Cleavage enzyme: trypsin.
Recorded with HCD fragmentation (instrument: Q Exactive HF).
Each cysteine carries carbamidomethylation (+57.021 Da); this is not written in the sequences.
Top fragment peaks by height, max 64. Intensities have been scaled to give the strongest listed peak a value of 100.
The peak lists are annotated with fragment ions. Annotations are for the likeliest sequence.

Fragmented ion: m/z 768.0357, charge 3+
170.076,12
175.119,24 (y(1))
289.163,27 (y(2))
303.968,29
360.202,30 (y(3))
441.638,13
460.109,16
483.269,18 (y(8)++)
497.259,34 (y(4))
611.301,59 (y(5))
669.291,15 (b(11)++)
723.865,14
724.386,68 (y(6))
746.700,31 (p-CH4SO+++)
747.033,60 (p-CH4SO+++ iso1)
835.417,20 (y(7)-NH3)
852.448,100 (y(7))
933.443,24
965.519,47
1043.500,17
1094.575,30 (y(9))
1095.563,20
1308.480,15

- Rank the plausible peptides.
  KKM[+15.9949]EGDLNEM[+15.9949]EIQLNHANR
P(correct): 99%
Alternatives: nothing close

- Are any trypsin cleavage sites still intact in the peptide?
  2, after K1 and K2.

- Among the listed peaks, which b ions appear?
  b11.